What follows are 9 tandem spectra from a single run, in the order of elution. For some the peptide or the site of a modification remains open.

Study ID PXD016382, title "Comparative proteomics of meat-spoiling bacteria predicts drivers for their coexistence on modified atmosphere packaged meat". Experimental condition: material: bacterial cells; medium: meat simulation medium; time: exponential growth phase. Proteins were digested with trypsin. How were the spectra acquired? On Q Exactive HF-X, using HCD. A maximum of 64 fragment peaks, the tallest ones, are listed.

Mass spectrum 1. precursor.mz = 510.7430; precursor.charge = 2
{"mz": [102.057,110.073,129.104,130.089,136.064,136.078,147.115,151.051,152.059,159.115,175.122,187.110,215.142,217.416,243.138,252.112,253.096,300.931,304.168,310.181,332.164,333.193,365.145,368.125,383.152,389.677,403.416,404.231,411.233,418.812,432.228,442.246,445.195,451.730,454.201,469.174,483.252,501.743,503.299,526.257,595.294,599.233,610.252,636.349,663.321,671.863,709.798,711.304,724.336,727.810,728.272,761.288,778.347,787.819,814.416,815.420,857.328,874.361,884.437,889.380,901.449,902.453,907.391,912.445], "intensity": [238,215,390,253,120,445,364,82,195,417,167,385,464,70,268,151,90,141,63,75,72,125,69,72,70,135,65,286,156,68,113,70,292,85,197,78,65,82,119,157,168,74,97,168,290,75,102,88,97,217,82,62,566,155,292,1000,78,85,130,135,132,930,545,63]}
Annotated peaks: 147.12 y1 | 310.18 y2 | 411.23 y3 | 526.26 y4 | 663.32 y5 | 332.16 y5 2+ | 778.35 y6 | 389.68 y6 2+ | 907.39 y7 | 454.20 y7 2+ | 243.14 b2 | 610.25 b5 | 711.30 b6 | 874.36 b7 | 129.10 y1-H2O | 130.09 y1-NH3 | 889.38 y7-H2O | 445.20 y7-H2O 2+ | 215.14 a2 | 501.74 parent-H2O 2+ | 368.13 internal DHD | 469.17 internal DHDT | 102.06 imm E | 110.07 imm H | 136.08 imm Y
Top hit: IEDHDTYK
Confidence: 99%
Close rivals: none

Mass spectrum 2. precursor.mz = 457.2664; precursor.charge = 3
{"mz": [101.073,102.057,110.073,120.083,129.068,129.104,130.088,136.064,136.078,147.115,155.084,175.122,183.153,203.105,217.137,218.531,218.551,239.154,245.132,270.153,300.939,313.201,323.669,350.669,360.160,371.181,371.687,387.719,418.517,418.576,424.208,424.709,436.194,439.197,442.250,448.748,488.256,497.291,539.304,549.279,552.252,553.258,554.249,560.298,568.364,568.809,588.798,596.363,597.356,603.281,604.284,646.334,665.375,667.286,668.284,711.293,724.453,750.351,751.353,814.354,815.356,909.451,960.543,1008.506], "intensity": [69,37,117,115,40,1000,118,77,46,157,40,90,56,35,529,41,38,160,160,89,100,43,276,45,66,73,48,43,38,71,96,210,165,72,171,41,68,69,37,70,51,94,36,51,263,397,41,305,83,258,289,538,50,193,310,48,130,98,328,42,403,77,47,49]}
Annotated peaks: 147.12 y1 | 436.19 y3 | 549.28 y4 | 646.33 y5 | 323.67 y5 2+ | 387.72 y6 2+ | 313.20 b2 | 497.29 b4 | 596.36 b5 | 724.45 b6 | 130.09 y1-NH3 | 539.30 b9-NH3 2+ | 129.10 a1 | 568.36 a5 | 371.18 internal PIC[Carbamidomethyl] | 102.06 imm E
Top hit: [Carbamidomethyl]-VRPSVKPIC[Carbamidomethyl]EK
Confidence: 55%
Close rivals: none

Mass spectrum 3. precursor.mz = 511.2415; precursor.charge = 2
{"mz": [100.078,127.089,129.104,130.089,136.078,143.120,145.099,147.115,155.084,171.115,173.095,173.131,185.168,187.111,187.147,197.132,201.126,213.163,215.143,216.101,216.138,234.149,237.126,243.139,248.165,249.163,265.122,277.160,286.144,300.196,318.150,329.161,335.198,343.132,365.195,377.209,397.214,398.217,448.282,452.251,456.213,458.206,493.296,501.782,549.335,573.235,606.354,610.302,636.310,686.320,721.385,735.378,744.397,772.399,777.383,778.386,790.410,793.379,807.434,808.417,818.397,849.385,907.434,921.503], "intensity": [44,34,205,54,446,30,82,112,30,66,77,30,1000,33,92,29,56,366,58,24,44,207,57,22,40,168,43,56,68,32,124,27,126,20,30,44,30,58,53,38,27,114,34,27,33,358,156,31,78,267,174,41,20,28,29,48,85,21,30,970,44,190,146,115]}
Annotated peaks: 329.16 y3 | 458.21 y4 | 573.24 y5 | 686.32 y6 | 849.39 y7 | 173.10 b2 | 155.08 b2-H2O | 318.15 b3-H2O | 145.10 a2 | 136.08 imm Y
Top hit: ATYLDEN[Ammonia-loss]GR
Confidence: 70%
Close rivals: none

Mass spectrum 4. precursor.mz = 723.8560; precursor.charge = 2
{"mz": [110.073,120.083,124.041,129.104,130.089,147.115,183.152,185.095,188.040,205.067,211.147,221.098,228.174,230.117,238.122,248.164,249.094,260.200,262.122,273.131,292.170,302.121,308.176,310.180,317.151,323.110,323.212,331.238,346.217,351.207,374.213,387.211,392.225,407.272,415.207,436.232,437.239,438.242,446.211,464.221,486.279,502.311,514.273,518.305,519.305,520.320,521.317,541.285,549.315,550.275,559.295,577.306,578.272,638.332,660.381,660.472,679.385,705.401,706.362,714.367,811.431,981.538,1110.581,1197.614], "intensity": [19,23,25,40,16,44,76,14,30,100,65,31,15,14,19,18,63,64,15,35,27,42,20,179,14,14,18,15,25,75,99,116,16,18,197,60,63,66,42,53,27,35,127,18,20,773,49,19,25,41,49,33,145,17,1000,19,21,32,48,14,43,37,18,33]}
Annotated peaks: 147.12 y1 | 260.20 y2 | 331.24 y3 | 811.43 y7 | 981.54 y9 | 1110.58 y10 | 1197.61 y11 | 249.09 b2 | 129.10 y1-H2O | 130.09 y1-NH3 | 185.10 b2-CH4SO | 221.10 a2
Top hit: M[Oxidation]TSEGLSYETALK as its M+1 isotope
Confidence: 90%
Close rivals: none

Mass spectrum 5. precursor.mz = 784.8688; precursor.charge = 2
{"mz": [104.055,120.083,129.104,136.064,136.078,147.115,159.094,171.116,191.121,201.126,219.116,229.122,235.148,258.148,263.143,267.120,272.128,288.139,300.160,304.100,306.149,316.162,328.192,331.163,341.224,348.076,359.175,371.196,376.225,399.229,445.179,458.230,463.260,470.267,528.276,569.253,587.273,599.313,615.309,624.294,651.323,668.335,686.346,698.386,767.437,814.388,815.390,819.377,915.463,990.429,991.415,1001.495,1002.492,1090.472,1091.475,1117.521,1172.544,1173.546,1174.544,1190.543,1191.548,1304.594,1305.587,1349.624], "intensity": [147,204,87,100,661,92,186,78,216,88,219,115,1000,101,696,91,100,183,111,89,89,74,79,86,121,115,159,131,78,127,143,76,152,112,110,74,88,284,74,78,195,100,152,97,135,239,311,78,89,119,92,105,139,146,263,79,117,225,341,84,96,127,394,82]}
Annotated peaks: 147.12 y1 | 376.23 y4 | 463.26 y5 | 651.32 y7 | 814.39 y8 | 1172.54 y12 | 263.14 b2 | 129.10 y1-H2O | 201.13 y2-NH3 | 258.15 y3-NH3 | 235.15 a2 | 304.10 internal MGD | 104.06 imm M | 136.08 imm Y | 815.39 y8 iso1 | 1173.55 y12 iso1 | 1174.54 y12 iso2
Top hit: VYMGDSVYGMSTGAK as its M+3 isotope
Confidence: 99%
Close rivals: none

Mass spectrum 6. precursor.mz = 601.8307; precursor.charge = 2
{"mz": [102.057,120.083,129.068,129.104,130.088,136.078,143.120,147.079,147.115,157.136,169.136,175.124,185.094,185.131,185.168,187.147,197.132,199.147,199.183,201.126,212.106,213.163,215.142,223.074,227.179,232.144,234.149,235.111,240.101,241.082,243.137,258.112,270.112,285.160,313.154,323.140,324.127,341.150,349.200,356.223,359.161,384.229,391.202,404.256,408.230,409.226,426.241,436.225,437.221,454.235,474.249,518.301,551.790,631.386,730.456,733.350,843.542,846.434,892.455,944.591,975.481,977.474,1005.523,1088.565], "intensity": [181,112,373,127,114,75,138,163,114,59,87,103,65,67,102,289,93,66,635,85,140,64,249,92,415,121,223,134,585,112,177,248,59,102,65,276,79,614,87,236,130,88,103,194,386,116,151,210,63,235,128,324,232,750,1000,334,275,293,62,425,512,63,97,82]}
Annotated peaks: 175.12 y1 | 474.25 y4 | 733.35 y6 | 846.43 y7 | 975.48 y8 | 1088.57 y9 | 227.18 b2 | 356.22 b3 | 199.18 a2 | 102.06 imm E
Top hit: ILELMQNNAR as its M+1 isotope
Confidence: 99%
Close rivals: none

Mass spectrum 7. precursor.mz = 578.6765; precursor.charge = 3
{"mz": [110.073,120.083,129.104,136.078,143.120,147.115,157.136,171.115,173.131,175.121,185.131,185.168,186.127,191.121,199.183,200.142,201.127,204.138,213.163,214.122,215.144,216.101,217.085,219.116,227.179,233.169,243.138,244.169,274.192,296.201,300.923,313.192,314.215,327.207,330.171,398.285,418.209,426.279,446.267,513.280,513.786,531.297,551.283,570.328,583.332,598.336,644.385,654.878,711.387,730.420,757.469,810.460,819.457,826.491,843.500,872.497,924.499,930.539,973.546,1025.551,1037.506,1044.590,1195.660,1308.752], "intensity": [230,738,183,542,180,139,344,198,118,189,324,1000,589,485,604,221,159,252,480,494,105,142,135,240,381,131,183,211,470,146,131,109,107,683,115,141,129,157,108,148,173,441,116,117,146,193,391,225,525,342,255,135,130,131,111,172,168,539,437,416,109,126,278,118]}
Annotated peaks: 147.12 y1 | 204.14 y2 | 446.27 y4 | 583.33 y5 | 711.39 y7 | 810.46 y8 | 924.50 y9 | 1025.55 y10 | 513.28 y10 2+ | 1195.66 y12 | 598.34 y12 2+ | 1308.75 y13 | 654.88 y13 2+ | 213.16 b2 | 327.21 b3 | 426.28 b4 | 129.10 y1-H2O | 186.13 y2-H2O | 185.17 a2 | 398.29 a4 | 313.19 internal VNV | 110.07 imm H | 513.79 y10 2+ iso1
Top hit: IVNVLGITNVGAHLEGK
Confidence: 99%
Close rivals: none

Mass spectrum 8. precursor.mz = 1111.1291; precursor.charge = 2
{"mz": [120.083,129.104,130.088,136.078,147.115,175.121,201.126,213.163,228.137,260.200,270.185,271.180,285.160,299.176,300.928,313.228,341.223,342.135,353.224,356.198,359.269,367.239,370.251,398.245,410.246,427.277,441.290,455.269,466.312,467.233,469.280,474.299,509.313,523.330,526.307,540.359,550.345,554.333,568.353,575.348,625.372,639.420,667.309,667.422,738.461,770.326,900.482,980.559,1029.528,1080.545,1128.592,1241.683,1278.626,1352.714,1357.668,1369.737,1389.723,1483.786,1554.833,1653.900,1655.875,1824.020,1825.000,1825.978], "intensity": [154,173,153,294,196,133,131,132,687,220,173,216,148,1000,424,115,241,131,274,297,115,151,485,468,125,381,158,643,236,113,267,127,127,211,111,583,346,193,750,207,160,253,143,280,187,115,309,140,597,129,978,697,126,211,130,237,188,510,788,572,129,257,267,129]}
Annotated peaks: 147.12 y1 | 260.20 y2 | 359.27 y3 | 474.30 y4 | 575.35 y5 | 900.48 y8 | 1029.53 y9 | 1128.59 y10 | 1241.68 y11 | 1369.74 y12 | 1483.79 y13 | 1554.83 y14 | 1653.90 y15 | 228.14 b3 | 299.18 b4 | 398.25 b5 | 455.27 b6 | 568.35 b7 | 667.42 b8 | 738.46 b9 | 980.56 b11 | 129.10 y1-H2O | 130.09 y1-NH3 | 1352.71 y12-NH3 | 550.35 b7-H2O | 271.18 a4 | 370.25 a5 | 540.36 a7 | 213.16 internal IV | 270.19 internal VGI | 285.16 internal VAN | 341.22 internal QIV | 356.20 internal NQI
Top hit: GGLAVGIVANQIVEN[Ammonia-loss]DITDVLK
Confidence: 70%
Close rivals: none

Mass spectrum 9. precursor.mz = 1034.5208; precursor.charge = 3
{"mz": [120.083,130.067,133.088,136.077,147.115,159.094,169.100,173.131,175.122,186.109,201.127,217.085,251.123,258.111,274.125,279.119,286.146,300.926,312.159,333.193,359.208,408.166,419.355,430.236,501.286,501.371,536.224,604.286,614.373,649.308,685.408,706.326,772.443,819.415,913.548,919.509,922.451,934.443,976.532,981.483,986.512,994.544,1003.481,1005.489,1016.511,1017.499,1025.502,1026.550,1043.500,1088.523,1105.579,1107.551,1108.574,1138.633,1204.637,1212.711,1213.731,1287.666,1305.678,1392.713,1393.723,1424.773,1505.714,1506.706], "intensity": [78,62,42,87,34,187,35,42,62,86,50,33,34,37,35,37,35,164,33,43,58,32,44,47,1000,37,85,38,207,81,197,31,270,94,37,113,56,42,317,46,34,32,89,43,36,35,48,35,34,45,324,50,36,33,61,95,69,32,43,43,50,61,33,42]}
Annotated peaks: 175.12 y1 | 333.19 y3 | 501.29 y5 | 614.37 y6 | 685.41 y7 | 772.44 y8 | 919.51 y9 | 976.53 y10 | 1105.58 y11 | 1204.64 y12 | 1305.68 y13 | 1392.71 y14 | 279.12 b2 | 408.17 b3 | 536.22 b4 | 649.31 b5 | 706.33 b6 | 819.42 b7 | 934.44 b8 | 1005.49 b9 | 1505.71 b14 | 1287.67 y13-H2O | 1088.52 b10-H2O | 251.12 a2 | 169.10 internal PA | 173.13 internal TV-CO | 201.13 internal TV | 258.11 internal EQ | 120.08 imm F | 159.09 imm W | 1393.72 y14 iso1 | 1506.71 b14 iso1
Top hit: MFEQLGLDATGLNDW[Oxidation]STVEGFSAIPAGTR as its M+2 isotope
Confidence: 99%
Close rivals: none